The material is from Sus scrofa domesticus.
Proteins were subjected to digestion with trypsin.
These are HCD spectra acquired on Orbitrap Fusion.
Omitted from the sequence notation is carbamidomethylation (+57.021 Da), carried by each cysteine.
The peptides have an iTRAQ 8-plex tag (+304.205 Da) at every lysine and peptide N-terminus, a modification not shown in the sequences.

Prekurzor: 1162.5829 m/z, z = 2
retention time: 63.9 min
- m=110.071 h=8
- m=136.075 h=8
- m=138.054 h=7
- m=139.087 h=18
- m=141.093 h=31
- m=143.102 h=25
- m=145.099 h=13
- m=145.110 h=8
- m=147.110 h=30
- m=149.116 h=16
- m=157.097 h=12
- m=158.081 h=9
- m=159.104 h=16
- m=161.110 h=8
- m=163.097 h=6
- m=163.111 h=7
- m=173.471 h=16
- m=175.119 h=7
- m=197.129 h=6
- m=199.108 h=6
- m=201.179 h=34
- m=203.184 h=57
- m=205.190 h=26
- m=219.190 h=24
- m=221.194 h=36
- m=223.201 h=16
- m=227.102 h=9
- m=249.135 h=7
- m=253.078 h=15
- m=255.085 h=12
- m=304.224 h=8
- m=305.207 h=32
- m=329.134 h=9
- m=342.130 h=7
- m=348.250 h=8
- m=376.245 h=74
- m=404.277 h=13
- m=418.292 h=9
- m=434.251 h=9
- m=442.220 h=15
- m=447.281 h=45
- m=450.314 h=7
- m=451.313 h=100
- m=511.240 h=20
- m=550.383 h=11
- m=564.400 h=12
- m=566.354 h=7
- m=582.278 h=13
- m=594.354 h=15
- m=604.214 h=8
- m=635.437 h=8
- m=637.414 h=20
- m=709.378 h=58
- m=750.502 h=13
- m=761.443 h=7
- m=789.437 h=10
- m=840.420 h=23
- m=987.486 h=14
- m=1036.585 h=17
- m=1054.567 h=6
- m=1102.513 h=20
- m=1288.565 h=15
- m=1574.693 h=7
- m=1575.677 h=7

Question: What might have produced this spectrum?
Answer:
1. AAFDMFDADGGGDISVK - 99%

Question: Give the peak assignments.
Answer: 348.250 (a(1)), 376.245 (b(1)), 447.281 (b(2)), 451.313 (y(1)), 550.383 (y(2)), 566.354 (a(3)), 594.354 (b(3)), 637.414 (y(3)), 709.378 (b(4)), 750.502 (y(4)), 840.420 (b(5)), 987.486 (b(6)), 1036.585 (y(8)), 1102.513 (b(7)), 1288.565 (b(9)), 1574.693 (b(13))

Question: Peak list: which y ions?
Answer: y1, y2, y3, y4 and y8.

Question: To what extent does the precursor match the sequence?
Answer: The calculated value is m/z 1162.5881, and the resulting error is -4.4 ppm.

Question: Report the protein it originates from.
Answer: Troponin C, skeletal muscle (TNNC2, P02587), residues 21 to 37 (shared; other genes: 26).

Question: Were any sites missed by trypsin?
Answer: None present.